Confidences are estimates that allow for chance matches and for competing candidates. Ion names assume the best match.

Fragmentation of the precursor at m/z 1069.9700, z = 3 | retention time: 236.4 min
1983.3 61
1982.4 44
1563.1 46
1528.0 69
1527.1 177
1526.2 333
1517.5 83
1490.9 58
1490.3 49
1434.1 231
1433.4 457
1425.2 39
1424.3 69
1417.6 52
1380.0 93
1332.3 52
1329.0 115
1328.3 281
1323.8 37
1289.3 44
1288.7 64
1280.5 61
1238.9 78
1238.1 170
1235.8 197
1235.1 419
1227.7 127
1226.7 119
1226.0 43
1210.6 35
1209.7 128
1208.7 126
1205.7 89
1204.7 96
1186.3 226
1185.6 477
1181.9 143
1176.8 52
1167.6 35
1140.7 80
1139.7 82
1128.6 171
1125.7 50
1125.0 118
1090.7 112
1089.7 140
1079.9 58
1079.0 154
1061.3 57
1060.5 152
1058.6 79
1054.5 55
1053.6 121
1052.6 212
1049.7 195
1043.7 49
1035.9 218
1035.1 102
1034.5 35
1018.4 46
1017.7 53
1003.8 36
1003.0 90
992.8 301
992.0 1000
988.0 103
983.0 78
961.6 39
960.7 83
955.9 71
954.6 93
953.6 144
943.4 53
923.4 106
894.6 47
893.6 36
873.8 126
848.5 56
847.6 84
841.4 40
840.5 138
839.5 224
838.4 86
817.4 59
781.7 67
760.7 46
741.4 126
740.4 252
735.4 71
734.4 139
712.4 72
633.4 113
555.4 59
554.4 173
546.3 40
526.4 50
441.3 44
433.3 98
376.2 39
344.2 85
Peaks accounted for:
y1: 376.2
y2: 433.3
y3: 546.3
y4: 633.4
y5: 734.4
y6: 847.6
y7: 960.7
y8: 1089.7
y9: 1204.7
y10++: 781.7
y11++: 838.4
y12++: 894.6
y13++: 943.4
y14++: 992.0
y15++: 1035.1
y16++: 1079.0
y17++: 1128.6
y18++: 1185.6
y19++: 1235.1
y20++: 1328.3
y21+++: 923.4
b1: 344.2
b2: 441.3
b3: 554.4
b4: 740.4
b5: 839.5
b6: 953.6
b7: 1052.6
b8: 1139.7
b9: 1226.7
b10: 1323.8
b14++: 1003.0
b15++: 1060.5
b16++: 1125.0
b18++: 1238.1
b7-H2O: 1034.5
b9-H2O: 1208.7
b9-NH3: 1209.7
a3: 526.4
a4: 712.4
b3 iso1: 555.4
y5 iso1: 735.4
b4 iso1: 741.4
b5 iso1: 840.5
y6 iso1: 848.5
b6 iso1: 954.6
y7 iso1: 961.6
b7 iso1: 1053.6
y8 iso1: 1090.7
y9 iso1: 1205.7
b9-NH3 iso1: 1210.6
Top candidate: (tmt)-NPLWVNVSSPPLLK(tmt)DELLTSLGK(tmt)
Confidence: 99%
Modified residues: a TMT 6/10/11-plex tag on the N-terminus, a TMT 6/10/11-plex tag on K14 and a TMT 6/10/11-plex tag on K23 | Formula: C140[13C]12H250N31[15N]3O40 | Monoisotopic mass: 3206.8887 Da | Precursor error: -0.2 ppm | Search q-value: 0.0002 | Organism: Rattus norvegicus

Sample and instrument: The specimen is from Rattus norvegicus. Recorded for this sample: strain: Han Wistar (RjHan:WI); time: 12 weeks on diet; diet: CDAA and CSAA animals mixed in one TMT plex. The proteins underwent trypsin digestion. The peptide ions were fragmented by CID; the mass spectrometer was Orbitrap Fusion Lumos. MS2 resolution: low (0.5 m/z tolerance).